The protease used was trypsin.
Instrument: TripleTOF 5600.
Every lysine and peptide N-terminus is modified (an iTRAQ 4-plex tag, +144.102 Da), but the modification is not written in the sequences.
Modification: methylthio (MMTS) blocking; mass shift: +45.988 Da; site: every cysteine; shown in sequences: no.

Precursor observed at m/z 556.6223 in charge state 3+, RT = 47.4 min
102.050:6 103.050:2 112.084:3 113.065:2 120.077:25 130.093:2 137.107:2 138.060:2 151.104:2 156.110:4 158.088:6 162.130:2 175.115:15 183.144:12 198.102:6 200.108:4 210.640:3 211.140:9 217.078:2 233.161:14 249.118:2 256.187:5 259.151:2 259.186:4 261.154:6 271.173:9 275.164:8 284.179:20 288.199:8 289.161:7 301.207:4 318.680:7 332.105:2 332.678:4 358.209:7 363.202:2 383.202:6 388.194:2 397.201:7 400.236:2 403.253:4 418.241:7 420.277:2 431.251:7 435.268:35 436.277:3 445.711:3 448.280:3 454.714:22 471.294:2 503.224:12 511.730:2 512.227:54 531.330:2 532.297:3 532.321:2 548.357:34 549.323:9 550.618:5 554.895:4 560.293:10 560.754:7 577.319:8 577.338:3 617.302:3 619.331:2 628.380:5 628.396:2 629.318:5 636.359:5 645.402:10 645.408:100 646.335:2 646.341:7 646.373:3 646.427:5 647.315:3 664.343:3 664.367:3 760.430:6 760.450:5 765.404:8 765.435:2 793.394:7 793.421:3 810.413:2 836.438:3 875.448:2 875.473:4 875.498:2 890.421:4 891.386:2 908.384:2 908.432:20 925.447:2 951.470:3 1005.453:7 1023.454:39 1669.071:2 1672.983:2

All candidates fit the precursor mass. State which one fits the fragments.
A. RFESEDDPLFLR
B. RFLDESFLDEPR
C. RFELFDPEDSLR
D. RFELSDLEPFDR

Option A, RFESEDDPLFLR. How many b and y ions does each candidate match? 20 for A, 3 for B, 6 for C and 4 for D.

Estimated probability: 99%
Marked peaks: 271.173 -> y(2)-NH3+, 288.199 -> y(2)+, 289.161 -> b(3)++, 301.207 -> b(1)+, 332.105 -> internal SED, 332.678 -> b(4)++, 358.209 -> internal PLF, 388.194 -> b(5)-H2O++, 397.201 -> b(5)++, 418.241 -> y(3)-NH3+, 420.277 -> a(2)+, 431.251 -> b(2)-NH3+, 435.268 -> y(3)+, 445.711 -> b(6)-H2O++, 448.280 -> b(2)+, 454.714 -> b(6)++, 471.294 -> internal PLFL, 503.224 -> b(7)-H2O++, 512.227 -> b(7)++, 531.330 -> y(4)-NH3+, 548.357 -> y(4)+, 549.323 -> a(3)+, 550.618 -> p-H2O+++, 560.293 -> b(3)-NH3+, 560.754 -> b(8)++, 577.319 -> b(3)+, 617.302 -> b(9)++, 628.380 -> y(5)-NH3+, 636.359 -> a(4)+, 645.408 -> y(5)+, 646.341 -> b(4)-H2O+, 647.315 -> b(4)-NH3+, 664.343 -> b(4)+, 760.430 -> y(6)+, 765.404 -> a(5)+, 793.394 -> b(5)+, 875.473 -> y(7)+, 890.421 -> b(6)-H2O+, 891.386 -> b(6)-NH3+, 908.432 -> b(6)+, 1005.453 -> b(7)-H2O+, 1023.454 -> b(7)+